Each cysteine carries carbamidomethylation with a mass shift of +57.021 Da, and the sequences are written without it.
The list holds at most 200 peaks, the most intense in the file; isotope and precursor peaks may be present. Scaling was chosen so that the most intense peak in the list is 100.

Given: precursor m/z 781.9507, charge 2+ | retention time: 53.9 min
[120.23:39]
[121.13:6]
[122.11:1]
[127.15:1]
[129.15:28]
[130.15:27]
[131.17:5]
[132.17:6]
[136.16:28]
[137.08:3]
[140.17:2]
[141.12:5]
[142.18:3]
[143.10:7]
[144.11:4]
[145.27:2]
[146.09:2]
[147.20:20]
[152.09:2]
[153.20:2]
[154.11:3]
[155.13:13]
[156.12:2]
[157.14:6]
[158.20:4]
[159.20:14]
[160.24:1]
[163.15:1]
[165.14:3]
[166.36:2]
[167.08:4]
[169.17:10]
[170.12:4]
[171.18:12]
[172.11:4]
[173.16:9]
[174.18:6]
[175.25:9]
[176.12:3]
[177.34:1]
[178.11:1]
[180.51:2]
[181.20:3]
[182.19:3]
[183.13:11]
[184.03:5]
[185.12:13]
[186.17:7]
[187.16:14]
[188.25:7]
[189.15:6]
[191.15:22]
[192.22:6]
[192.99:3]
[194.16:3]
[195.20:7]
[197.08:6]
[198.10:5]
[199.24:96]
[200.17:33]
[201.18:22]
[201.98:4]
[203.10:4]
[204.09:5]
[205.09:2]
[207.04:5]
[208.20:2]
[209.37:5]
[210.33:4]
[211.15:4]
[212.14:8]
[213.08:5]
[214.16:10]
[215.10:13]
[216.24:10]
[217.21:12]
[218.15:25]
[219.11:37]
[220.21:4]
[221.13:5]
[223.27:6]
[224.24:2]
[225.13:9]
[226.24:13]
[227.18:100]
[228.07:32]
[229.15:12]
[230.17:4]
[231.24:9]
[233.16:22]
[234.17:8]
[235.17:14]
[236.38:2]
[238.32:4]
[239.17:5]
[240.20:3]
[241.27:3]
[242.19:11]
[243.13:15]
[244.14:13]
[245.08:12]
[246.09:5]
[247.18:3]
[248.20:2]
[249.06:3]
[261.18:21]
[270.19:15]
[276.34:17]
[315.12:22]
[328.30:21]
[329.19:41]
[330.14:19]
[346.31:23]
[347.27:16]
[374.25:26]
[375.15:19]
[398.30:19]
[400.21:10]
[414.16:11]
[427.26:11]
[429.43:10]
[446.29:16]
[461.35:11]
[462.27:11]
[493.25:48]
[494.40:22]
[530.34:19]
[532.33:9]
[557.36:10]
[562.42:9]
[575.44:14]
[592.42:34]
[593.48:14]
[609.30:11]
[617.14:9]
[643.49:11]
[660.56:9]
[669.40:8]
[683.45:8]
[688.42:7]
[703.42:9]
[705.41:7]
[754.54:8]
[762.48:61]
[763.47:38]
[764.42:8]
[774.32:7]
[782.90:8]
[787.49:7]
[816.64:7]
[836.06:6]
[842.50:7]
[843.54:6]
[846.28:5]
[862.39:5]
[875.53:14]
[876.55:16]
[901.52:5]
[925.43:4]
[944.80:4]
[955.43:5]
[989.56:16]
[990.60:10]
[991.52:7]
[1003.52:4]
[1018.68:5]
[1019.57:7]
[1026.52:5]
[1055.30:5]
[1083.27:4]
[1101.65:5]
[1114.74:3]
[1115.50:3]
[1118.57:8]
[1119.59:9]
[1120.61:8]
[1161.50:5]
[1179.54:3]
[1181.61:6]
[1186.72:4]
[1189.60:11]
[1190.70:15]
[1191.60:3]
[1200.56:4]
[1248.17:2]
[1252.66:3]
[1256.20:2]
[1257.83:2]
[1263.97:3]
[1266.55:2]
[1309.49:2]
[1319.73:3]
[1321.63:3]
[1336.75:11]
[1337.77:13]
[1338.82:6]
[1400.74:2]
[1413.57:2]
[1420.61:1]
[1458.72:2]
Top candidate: ILFAENIGIVFQAK
Posterior probability: 0.99
Modifications: none; Formula: C75H119N17O19; Monoisotopic mass: 1561.8868 Da; Backbone bonds with an ion: 11 of 13; Order not shown by the fragments: F11-Q12
Fragment assignments: 120.23 is F immonium; 129.15 is y1-H2O; 147.20 is y1; 199.24 is a2; 218.15 is y2; 227.18 is b2; 328.30 is y3-H2O; 329.19 is y3-NH3; 346.31 is a3 or y3; 374.25 is b3; 427.26 is b4-H2O; 493.25 is y4; 592.42 is y5; 593.48 is y5 13C; 705.41 is y6; 762.48 is y7; 763.47 is y7 13C; 875.53 is y8; 989.56 is y9; 990.60 is y9 13C; 1101.65 is y10-NH3; 1118.57 is y10; 1189.60 is y11; 1319.73 is y12-NH3; 1336.75 is y12

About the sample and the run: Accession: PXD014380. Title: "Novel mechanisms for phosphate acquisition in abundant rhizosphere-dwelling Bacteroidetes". The biological material was derived from Flavobacterium sp. 316. Experimental condition: strain: DSM2064 (UW101); treatment: phosphate replete; dose: 1.4 mM KH2PO4; medium: Minimal A medium with glucose. Proteins were proteolysed with trypsin. The mass spectrometer used for acquisition was Orbitrap Fusion ETD. Expect fragment mass errors of up to 0.5 m/z.